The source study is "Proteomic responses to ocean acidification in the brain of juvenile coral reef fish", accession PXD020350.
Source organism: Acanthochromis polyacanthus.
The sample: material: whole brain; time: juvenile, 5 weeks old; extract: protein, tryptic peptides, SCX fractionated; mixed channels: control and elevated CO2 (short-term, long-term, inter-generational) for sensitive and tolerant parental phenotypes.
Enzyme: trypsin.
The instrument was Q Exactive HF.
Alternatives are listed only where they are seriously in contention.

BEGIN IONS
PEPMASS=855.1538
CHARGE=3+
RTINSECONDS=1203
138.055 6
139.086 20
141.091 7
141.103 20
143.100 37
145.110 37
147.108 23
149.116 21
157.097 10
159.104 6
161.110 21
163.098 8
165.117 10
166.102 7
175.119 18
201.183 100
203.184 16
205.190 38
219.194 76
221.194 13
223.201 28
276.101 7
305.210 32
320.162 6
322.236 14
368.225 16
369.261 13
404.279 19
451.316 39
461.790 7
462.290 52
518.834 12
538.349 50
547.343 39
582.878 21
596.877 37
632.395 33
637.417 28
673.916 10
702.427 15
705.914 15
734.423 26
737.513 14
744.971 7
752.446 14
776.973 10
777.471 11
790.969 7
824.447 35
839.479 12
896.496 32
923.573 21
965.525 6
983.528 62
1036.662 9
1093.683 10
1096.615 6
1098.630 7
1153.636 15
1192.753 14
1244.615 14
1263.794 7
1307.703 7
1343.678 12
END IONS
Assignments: internal GV at 157.097; internal AM[+15.9949]G at 276.101; cleaved tag at 305.210; b1^2 at 369.261; y1 at 451.316; b3^2 at 462.290; b4^2 at 518.834; y2 at 538.349; b5^2 at 547.343; b6^2 at 596.877; b7^2 at 632.395; y3 at 637.417; b8^2 at 705.914; b9^2 at 734.423; b1 at 737.513; y4 at 752.446; b10^2 at 790.969; y5 at 839.479; y6 at 896.496; b3 at 923.573; y7-H2O at 965.525; y7 at 983.528; b4 at 1036.662; b5 at 1093.683; y8 at 1096.615; y9 at 1153.636; b6 at 1192.753; b7 at 1263.794; y11-CH4SO at 1307.703
Rank 1: [+304.2054]-K[+304.2054]ADIGVAM[+15.9949]GISGSDVSK[+304.2054], confident
Chemical formula: C89[13C]21H191N28[15N]3O35S
Monoisotopic mass: 2562.4455 Da
Error: -2.3 ppm
Intensity explained: 47%
Bonds covered: 15 of 16
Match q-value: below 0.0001